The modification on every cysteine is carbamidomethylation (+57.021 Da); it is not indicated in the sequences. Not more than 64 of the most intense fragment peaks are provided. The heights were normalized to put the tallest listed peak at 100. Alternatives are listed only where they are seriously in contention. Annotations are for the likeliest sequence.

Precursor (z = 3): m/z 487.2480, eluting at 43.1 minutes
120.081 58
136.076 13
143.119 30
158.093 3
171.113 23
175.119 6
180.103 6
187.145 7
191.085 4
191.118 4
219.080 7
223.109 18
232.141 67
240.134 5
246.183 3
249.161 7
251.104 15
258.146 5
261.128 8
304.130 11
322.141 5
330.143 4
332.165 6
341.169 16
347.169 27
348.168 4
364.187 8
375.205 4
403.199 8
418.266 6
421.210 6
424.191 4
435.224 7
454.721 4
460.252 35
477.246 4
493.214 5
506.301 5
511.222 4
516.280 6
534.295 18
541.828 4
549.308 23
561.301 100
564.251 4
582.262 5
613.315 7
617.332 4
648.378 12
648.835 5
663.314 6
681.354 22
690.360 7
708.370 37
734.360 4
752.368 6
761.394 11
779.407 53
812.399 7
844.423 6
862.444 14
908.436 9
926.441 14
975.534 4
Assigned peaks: imm F at 120.081, imm Y at 136.076, a2 at 143.119, y1-NH3 at 158.093, b2 at 171.113, y1 at 175.119, int(M[+15.9949]A-CO) at 191.085, int(M[+15.9949]A) at 219.080, int(SY-CO) at 223.109, y2 at 232.141, b3-H2O at 240.134, int(SY) at 251.104, b3 at 258.146, int(IM[+15.9949]) at 261.128, int(ASY-H2O) at 304.130, int(ASY) at 322.141, y3-NH3 at 330.143, int(IM[+15.9949]A) at 332.165, y3 at 347.169, int(SYI) at 364.187, b4-H2O at 403.199, b4 at 421.210, int(YIM[+15.9949]) at 424.191, int(ASYI) at 435.224, y8-H2O 2+ at 454.721, y4 at 460.252, a5 at 506.301, int(SYIM[+15.9949]) at 511.222, b5-H2O at 516.280, b5 at 534.295, y5 at 561.301, b6-CH4SO at 617.332, b6-H2O at 663.314, y6-H2O at 690.360, y6 at 708.370, b7-H2O at 734.360, b7 at 752.368, y7-H2O at 761.394, y7 at 779.407, y8-CH4SO at 862.444, y8-H2O at 908.436, y8 at 926.441, y9-CH4SO at 975.534
Assignment: VASYIM[+15.9949]AFTLDGR
Chance of being right: 99%
PTMs: oxidation on M6
Formula: C65H102N16O20S
Calculated monoisotopic mass: 1458.7177 Da
Share of listed intensity explained: 81%
Backbone bonds with an ion: 11 of 12
Taxon: Homo sapiens
Order not shown by the fragments: V1-A2

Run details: Source organism: Homo sapiens. Proteolytic enzyme: trypsin. Fragmentation = HCD.